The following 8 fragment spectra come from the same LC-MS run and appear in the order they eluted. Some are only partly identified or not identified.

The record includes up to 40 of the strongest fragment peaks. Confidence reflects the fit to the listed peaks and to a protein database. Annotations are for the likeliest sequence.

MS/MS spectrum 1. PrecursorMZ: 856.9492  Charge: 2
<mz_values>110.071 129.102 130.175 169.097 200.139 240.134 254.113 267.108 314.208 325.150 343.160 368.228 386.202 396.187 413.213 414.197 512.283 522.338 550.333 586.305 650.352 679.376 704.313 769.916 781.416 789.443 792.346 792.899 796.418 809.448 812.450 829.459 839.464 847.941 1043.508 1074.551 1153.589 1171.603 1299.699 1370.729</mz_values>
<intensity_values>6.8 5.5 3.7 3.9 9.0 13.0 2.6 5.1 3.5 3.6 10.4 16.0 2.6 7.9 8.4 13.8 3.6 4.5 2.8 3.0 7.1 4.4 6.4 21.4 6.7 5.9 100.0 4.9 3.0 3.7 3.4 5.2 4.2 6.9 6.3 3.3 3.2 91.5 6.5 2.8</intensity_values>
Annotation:
- y11, 1074.551
- y12 +P, 1171.603
- y12(2+), 586.305
- y13 +K, 1299.699
- y13(2+), 650.352
- y14 +A, 1370.729
- y16(2+) +PA, 769.916
- b4, 343.160
- b5 +A, 414.197
- y1-H2O, 129.102
- y2-H2O, 200.139
- y12-H2O, 1153.589
- b3-H2O, 254.113
- b4-H2O, 325.150
- b5-H2O, 396.187
- a5, 386.202
- parent-H2O(2+), 847.941
- internal PA, 169.097
- internal PAA, 240.134
- internal PAAK, 368.228
Sequences that fit: {"SSPAAKPGSTPSRPSSAK": "90%"}
Error: -0.9 ppm
Species: Homo sapiens

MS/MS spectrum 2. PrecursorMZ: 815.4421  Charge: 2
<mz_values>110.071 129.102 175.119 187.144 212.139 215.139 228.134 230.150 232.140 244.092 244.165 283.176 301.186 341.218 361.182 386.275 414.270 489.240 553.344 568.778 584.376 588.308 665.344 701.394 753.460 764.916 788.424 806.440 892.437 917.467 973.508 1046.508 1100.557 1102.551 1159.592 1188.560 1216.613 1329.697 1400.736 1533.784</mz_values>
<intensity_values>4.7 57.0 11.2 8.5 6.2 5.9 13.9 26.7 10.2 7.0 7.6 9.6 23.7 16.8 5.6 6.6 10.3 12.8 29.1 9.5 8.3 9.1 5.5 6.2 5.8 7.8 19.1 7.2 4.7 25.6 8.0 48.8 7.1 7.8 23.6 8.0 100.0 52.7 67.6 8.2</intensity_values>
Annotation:
- y1 +R, 175.119
- y2 +G, 232.140
- y3 +E, 361.182
- y4 +Q, 489.240
- y5 +V, 588.308
- y6 +L, 701.394
- y7 +S, 788.424
- y8 +E, 917.467
- y9 +E, 1046.508
- y10 +L, 1159.592
- y11 +G, 1216.613
- y12 +L, 1329.697
- y13 +A, 1400.736
- y14(2+) +K, 764.916
- b2 +TK, 230.150
- b3 +A, 301.186
- b4 +L, 414.270
- b6 +GL, 584.376
- b2-H2O, 212.139
- b3-H2O, 283.176
- a4, 386.275
- parent-H2O(2+), 806.440
- internal VQ, 228.134
- internal LVQ, 341.218
Sequences that fit: {"TKALGLEESLVQEGR": "99%"}
Error: -2.3 ppm
Species: Homo sapiens

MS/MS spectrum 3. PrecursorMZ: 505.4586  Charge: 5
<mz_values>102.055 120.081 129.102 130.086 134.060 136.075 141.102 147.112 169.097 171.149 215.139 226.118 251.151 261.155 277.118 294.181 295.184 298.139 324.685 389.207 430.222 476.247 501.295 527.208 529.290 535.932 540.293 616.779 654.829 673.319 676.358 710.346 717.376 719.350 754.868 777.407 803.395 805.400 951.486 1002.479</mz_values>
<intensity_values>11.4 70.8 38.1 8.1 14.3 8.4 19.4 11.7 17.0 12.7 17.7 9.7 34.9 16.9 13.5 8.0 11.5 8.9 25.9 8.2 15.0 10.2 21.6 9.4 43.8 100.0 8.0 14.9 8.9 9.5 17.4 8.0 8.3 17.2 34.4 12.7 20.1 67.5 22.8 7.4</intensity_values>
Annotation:
- y1 +K, 147.112
- y2 +N, 261.155
- y6, 717.376
- y8 +PH, 951.486
- y8(2+), 476.247
- y9(2+) +K, 540.293
- y11(2+) +ND, 654.829
- y12(2+) +E, 719.350
- y13(2+) +A, 754.868
- y14(2+) +P, 803.395
- y14(3+), 535.932
- b3 +LRC(cam), 430.222
- b4 +V, 529.290
- b5 +F, 676.358
- b6 +E, 805.400
- y1-H2O, 129.102
- y1-NH3, 130.086
- y12-H2O(2+), 710.346
- b17-NH3(2+), 1002.479
- a4, 501.295
- a6, 777.407
- internal PA-CO, 141.102
- internal PA, 169.097
- internal FE, 277.118
- internal PAE, 298.139
- internal PAEND, 527.208
- immonium E, 102.055
- immonium F, 120.081
Sequences that fit: {"LRC(cam)VFELPAENDKPHDVEINK": "99%"}
Error: -0.8 ppm
Species: Homo sapiens

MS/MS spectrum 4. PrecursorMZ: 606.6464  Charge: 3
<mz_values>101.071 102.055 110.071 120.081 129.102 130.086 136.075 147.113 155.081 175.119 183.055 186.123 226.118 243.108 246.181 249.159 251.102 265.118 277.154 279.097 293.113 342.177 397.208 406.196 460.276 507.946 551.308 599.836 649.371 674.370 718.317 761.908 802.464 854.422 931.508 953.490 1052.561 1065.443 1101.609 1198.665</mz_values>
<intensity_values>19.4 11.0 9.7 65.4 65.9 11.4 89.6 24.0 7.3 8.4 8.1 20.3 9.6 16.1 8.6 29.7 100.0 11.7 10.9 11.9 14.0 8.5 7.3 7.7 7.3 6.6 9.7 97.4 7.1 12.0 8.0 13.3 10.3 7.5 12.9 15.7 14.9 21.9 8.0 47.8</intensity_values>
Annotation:
- y1 +K, 147.113
- y2 +V, 246.181
- y4 +DV, 460.276
- y6 +VD, 674.370
- y7 +K, 802.464
- y8 +E, 931.508
- y10 +GI, 1101.609
- y10(2+), 551.308
- y11 +P, 1198.665
- y11(2+), 599.836
- y12(2+) +V, 649.371
- b2 +DY, 279.097
- y1-H2O, 129.102
- y1-NH3, 130.086
- y14-NH3(2+), 761.908
- a2, 251.102
- internal PG, 155.081
- internal QN, 243.108
- internal QNV, 342.177
- internal PGIE, 397.208
- immonium Q, 101.071
- immonium E, 102.055
- immonium Y, 136.075
Sequences that fit: {"DYQNVPGIEKVDDVVK": "99%"}
Error: -1.8 ppm
Species: Homo sapiens

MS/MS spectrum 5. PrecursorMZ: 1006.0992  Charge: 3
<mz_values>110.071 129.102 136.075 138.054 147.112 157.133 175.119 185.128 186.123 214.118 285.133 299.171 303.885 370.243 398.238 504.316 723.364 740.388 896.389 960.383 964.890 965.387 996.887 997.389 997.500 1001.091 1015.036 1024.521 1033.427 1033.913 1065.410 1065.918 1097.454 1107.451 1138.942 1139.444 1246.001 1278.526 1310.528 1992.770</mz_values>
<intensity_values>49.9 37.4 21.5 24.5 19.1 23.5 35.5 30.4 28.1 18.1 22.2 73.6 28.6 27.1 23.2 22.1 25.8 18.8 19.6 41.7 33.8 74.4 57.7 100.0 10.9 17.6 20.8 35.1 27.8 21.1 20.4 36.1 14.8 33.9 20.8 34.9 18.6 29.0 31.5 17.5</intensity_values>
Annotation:
- y1 +R, 175.119
- y8, 960.383
- y9 +H, 1097.454
- y16, 1992.770
- y16(2+), 996.887
- y17(2+) +H, 1065.410
- y18(2+) +F, 1138.942
- b2 +LA, 185.128
- b3 +N, 299.171
- b4 +V, 398.238
- b7 +ENV, 740.388
- b9 +FH, 1024.521
- y8-CH4SO, 896.389
- y16-CH4SO(2+), 964.890
- b7-NH3, 723.364
- b22-H2O(2+), 1310.528
- a2, 157.133
- a4, 370.243
- internal NV-CO, 186.123
- internal NV, 214.118
- internal FH, 285.133
- immonium H, 110.071
- immonium Y, 136.075
- y16-CH4SO(2+) isotope, 965.387
- y16(2+) isotope, 997.389
- y17(2+) isotope, 1065.918
- y18(2+) isotope, 1139.444
Sequences that fit: {"LANVENVFHPVEC(cam)SYC(cam)HSESM(ox)MGFR": "55%", "LANVENVFHPVEC(cam)SYC(cam)HSESMM(ox)GFR": "35%"}
Species: Homo sapiens

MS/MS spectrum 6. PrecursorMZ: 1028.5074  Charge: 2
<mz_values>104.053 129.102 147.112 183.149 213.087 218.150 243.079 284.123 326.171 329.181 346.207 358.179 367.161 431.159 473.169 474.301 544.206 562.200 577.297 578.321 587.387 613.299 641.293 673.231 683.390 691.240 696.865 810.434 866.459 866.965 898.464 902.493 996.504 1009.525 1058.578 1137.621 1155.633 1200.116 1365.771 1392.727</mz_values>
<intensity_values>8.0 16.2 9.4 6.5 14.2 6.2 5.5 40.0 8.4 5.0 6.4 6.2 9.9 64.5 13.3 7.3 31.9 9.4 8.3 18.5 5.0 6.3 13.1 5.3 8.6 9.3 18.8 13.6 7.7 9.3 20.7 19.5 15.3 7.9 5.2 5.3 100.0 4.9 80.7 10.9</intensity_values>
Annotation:
- y1 +K, 147.112
- y2 +A, 218.150
- y3 +Q, 346.207
- y4 +K, 474.301
- y5 +L, 587.387
- y8 +GEE, 902.493
- y10 +GV, 1058.578
- y11 +P, 1155.633
- y11(2+), 578.321
- y13 +PL, 1365.771
- y13(2+), 683.390
- y17(2+), 898.464
- b4, 473.169
- b5 +A, 544.206
- b6 +M(ox), 691.240
- y1-H2O, 129.102
- y3-NH3, 329.181
- y11-H2O, 1137.621
- y17-CH4SO(2+), 866.459
- b2-H2O, 243.079
- b6-H2O, 673.231
- parent-CH4SO(2+), 996.504
- internal PD, 213.087
- internal PDA, 284.123
- internal M(ox)PL, 358.179
- internal PDAM(ox), 431.159
- internal PDAM(ox)PL, 641.293
- immonium M, 104.053
- y17-CH4SO(2+) isotope, 866.965
Sequences that fit: {"(ac)-SMPDAM(ox)PLPGVGEELKQAK": "99%"}
Error: -0.7 ppm
Species: Homo sapiens

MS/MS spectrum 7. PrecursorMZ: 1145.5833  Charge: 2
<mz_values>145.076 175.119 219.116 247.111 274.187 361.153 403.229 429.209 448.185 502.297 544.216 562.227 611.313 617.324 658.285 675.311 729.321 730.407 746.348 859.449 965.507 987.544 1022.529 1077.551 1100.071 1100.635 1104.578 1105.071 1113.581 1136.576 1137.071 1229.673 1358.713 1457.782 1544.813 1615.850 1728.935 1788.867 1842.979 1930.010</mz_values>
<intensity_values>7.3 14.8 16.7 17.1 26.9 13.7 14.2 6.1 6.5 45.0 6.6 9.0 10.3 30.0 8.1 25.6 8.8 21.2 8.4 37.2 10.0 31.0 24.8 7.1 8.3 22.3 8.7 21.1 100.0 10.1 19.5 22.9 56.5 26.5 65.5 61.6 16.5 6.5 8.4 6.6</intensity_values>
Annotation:
- y1 +R, 175.119
- y2 +V, 274.187
- y3 +E, 403.229
- y4 +V, 502.297
- y5 +D, 617.324
- y6 +I, 730.407
- y7 +E, 859.449
- y8 +K, 987.544
- y9 +L, 1100.635
- y10 +E, 1229.673
- y11 +E, 1358.713
- y12 +V, 1457.782
- y13 +S, 1544.813
- y14 +A, 1615.850
- y15 +L, 1728.935
- y16 +N, 1842.979
- y17 +S, 1930.010
- y17(2+), 965.507
- y18(2+) +N, 1022.529
- b2 +M(ox)V, 247.111
- b3 +N, 361.153
- b4 +S, 448.185
- b5 +N, 562.227
- b6 +L, 675.311
- b7 +A, 746.348
- b16, 1788.867
- b5-H2O, 544.216
- b6-CH4SO, 611.313
- b6-NH3, 658.285
- b7-NH3, 729.321
- a2, 219.116
- parent-CH4SO(2+), 1113.581
- parent-H2O(2+), 1136.576
- parent-NH3(2+), 1137.071
- internal NSNL, 429.209
Sequences that fit: {"M(ox)VNSNLASVEELKEIDVEVR": "99%"}
Error: -0.1 ppm
Species: Homo sapiens

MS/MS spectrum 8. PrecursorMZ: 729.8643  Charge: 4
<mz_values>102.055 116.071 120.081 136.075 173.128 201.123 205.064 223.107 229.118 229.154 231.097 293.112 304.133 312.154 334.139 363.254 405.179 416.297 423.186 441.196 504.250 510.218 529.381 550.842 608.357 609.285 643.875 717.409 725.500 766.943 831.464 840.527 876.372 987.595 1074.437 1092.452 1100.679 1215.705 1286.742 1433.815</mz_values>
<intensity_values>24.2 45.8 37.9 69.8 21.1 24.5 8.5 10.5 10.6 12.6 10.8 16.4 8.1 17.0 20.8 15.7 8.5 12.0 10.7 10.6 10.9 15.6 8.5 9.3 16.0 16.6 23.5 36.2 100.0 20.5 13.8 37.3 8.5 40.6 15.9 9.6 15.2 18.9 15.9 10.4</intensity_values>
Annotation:
- y3 +KLR, 416.297
- y4 +I, 529.381
- y6 +PV, 725.500
- y6(2+), 363.254
- y7 +D, 840.527
- y8 +F, 987.595
- y9 +L, 1100.679
- y9(2+), 550.842
- y10 +D, 1215.705
- y10(2+), 608.357
- y11 +A, 1286.742
- y11(2+), 643.875
- y12 +F, 1433.815
- y12(2+), 717.409
- y13(2+) +V, 766.943
- y14(2+) +E, 831.464
- b2 +TV, 201.123
- b4 +GM(ox), 405.179
- b5 +V, 504.250
- b9, 876.372
- b11 +ES, 1092.452
- b11-H2O, 1074.437
- a2, 173.128
- internal GM(ox), 205.064
- internal EV, 229.118
- internal YE, 293.112
- internal VGM(ox), 304.133
- internal DPV, 312.154
- internal FAD, 334.139
- immonium E, 102.055
- immonium F, 120.081
- immonium Y, 136.075
Sequences that fit: {"TVGM(ox)VAGDEESYEVFADLFDPVIKLR": "99%"}
Error: +0.6 ppm
Species: Homo sapiens

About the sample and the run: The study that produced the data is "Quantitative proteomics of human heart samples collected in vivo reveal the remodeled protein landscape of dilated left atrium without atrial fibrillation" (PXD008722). Source species: Homo sapiens. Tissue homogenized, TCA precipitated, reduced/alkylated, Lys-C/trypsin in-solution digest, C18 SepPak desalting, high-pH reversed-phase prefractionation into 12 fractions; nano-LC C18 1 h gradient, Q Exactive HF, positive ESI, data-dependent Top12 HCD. Digestion was done with trypsin. Fragmented using HCD.